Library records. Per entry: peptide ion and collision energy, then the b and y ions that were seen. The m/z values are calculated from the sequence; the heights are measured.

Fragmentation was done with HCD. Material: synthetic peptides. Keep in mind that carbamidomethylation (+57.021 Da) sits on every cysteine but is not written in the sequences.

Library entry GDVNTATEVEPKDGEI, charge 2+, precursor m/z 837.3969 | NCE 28
132.1019 20 y1
173.0557 20 b2
272.1241 70 b3
386.1670 50 b4
487.2147 120 b5
558.2518 90 b6
561.2878 80 y5
658.3406 999 y6
751.3727 20 y14 2+
771.8495 20 b15 2+
787.3832 240 y7
886.4517 220 y8
1015.4942 170 y9
1116.5419 430 y10
1187.5790 230 y11
1288.6267 100 y12
1402.6697 50 y13

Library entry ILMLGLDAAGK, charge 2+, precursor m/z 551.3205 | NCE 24
147.1128 20 y1
204.1343 30 y2
227.1754 699 b2
275.1714 20 y3
346.2085 30 y4
358.2159 320 b3
438.2364 160 y9 2+
461.2354 50 y5
471.3000 60 b4
494.7784 60 y10 2+
528.3214 20 b5
574.3195 60 y6
631.3409 599 y7
744.4250 440 y8
875.4655 999 y9
988.5496 130 y10

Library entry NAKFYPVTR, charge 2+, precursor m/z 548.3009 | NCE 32
175.1190 60 y1
186.0873 80 b2
276.1666 30 y2
314.1823 50 b3
455.7609 220 y7 2+
461.2507 130 b4
472.2878 380 y4
491.2794 60 y8 2+
624.3140 50 b5
635.3511 529 y5
782.4196 999 y6
910.5145 220 y7
981.5516 10 y8

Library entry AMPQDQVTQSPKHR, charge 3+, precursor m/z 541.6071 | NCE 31
175.1190 132 y1
203.0849 113 b2
269.1664 38 y4 2+
312.1779 75 y2
312.6824 19 y5 2+
427.2356 57 y7 2+
476.7698 75 y8 2+
537.3256 132 y4
540.7991 75 y9 2+
598.3126 396 y10 2+
624.3576 151 y5
662.3419 283 y11 2+
710.8682 999 y12 2+
752.4162 75 y6
853.4639 245 y7
952.5323 57 y8
1080.5908 19 y9
1195.6178 75 y10

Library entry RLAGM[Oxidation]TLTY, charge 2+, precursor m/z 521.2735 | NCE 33
182.0812 869 y1
270.1924 30 b2
273.1469 160 b5 2+
283.1288 789 y2
323.6707 160 b6 2+
341.2296 70 b3
398.2510 160 b4
430.7366 410 b8 2+
545.2864 390 b5
646.3341 999 b6
759.4182 559 b7
860.4658 280 b8

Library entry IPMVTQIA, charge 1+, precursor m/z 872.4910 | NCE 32
211.1441 380 b2
342.1846 589 b3
432.2453 50 y4
441.2530 689 b4
542.3007 270 b5
670.3593 999 b6
759.4069 130 y7
783.4433 210 b7

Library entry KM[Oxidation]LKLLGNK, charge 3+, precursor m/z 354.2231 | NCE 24
147.1128 397 y1
195.1145 60 b3 2+
216.1343 96 y4 2+
261.1557 60 y2
272.6763 205 y5 2+
315.7040 132 b5 2+
318.1772 782 y3
372.2460 72 b6 2+
389.2217 169 b3
393.2658 84 y7 2+
431.2613 999 y4
457.7782 96 b8 2+
466.7835 650 y8 2+
517.3167 397 b4
544.3453 313 y5
630.4008 120 b5

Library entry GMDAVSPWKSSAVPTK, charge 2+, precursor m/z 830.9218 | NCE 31
147.1128 78 y1
189.0692 39 b2
248.1605 91 y2
304.0962 221 b3
345.2133 999 y3
375.1333 234 b4
474.2017 39 b5
550.8086 52 y10 2+
561.2337 52 b6
594.3246 208 y11 2+
679.3774 52 y13 2+
689.3828 52 y7
736.8908 91 y14 2+
817.4778 52 y8
1100.6099 389 y10
1187.6418 311 y11
1217.5619 52 b12
1286.7103 39 y12
1316.6304 246 b13